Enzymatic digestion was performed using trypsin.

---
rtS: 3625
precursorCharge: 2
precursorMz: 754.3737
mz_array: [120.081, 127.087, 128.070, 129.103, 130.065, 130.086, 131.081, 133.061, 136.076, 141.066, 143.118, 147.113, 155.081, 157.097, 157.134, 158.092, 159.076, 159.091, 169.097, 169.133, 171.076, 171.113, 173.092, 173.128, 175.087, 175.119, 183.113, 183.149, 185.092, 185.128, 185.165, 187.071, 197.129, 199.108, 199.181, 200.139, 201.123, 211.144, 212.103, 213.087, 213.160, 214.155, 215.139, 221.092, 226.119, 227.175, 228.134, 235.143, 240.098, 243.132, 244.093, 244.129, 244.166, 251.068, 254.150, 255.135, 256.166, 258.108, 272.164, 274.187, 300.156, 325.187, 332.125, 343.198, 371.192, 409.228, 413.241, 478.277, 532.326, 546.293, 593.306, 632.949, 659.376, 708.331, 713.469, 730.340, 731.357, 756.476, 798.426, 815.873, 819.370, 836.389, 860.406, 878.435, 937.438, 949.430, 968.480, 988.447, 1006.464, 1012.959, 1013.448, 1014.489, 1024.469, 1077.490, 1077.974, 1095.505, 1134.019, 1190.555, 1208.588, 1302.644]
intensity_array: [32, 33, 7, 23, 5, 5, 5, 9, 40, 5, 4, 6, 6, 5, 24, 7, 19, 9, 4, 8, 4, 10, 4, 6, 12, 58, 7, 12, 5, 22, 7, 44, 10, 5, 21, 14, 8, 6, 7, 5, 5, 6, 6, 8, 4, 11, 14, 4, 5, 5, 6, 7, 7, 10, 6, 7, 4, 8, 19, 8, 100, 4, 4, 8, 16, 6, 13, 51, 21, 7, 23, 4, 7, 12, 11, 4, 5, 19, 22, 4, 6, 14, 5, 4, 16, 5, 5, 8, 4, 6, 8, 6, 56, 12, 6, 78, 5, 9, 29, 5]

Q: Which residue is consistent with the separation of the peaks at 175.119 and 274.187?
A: The interval measures 99.068 and matches valine (V), residue mass 99.068.

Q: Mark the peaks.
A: 120.081 = imm(F) | 157.134 = internal AI-CO | 158.092 = y1-NH3 | 159.076 = a2 | 175.119 = y1 | 185.128 = internal AI | 187.071 = b2 | 199.181 = internal II-CO | 227.175 = internal II | 244.093 = internal QD | 272.164 = a3 | 274.187 = y2 | 300.156 = b3 | 413.241 = b4 | 478.277 = y4 | 593.306 = y5 | 708.331 = y6 | 819.370 = y7-NH3 | 836.389 = y7 | 937.438 = y8 | 1006.464 = y9-H2O | 1013.448 = b10-NH3 | 1024.469 = y9 | 1077.490 = y10-H2O | 1095.505 = y10 | 1208.588 = y11

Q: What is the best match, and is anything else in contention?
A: DAIIASTQDDGFVR (very strong)